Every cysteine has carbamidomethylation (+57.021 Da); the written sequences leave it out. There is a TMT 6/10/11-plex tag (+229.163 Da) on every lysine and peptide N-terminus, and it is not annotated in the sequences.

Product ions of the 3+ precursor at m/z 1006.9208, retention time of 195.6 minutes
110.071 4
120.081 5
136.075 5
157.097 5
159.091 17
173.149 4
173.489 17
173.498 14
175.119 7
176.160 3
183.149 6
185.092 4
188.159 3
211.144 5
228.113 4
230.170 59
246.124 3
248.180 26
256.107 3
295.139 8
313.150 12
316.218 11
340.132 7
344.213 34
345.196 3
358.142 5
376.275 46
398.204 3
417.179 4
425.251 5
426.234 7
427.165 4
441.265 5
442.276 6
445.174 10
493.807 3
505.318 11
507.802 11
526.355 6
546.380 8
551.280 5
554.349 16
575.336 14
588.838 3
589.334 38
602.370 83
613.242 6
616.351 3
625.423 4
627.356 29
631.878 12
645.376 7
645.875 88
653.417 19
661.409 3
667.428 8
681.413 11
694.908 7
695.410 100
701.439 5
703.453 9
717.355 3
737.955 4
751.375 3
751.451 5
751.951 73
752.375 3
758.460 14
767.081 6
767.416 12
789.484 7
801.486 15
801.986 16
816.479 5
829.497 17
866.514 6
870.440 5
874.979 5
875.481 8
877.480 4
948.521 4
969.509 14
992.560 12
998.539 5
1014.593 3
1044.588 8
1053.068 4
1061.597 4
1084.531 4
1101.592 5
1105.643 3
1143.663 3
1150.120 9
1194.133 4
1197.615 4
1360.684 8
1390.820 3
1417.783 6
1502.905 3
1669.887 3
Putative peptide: DSKPQYLVLVPSQLYAGVPEK
Certainty: 99%
Mods: only the fixed ones
Elemental formula: C132[13C]12H231N28[15N]3O38
Mass error: -0.1 ppm
Cleavages seen: 16 of 20
Observed mass: 3017.741 Da
Residues the ladder does not order: S2-K3, P4-Q5, P11-Q13
Peak identities: b8++ (695.41); b7++ (645.88); y3 (602.37); b9++ (751.95); whole tag (230.17); y1 (376.28); b6++ (589.33); y6 (829.50); b10++ 13C (801.99); b10++ (801.49); y5 (758.46); internal PSQ (313.15); y7 (992.56); b5++ (507.80); y2 (505.32); internal PSQ-H2O (295.14); b3 (789.48); internal PSQL (426.23); y11 (1417.78); y4 (701.44); imm Y (136.08); internal GV (157.10); internal PS (185.09); y8 (1105.64); b9 (1502.91); b5 (1014.59); b1 (345.20)

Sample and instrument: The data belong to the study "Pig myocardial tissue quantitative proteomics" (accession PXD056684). In terms of species, the sample is from Sus scrofa domesticus. Experimental condition: strain: Large White; material: myocardial tissue. Proteins were cut into peptides with trypsin. The instrument was Orbitrap Fusion, and the fragmentation method was HCD.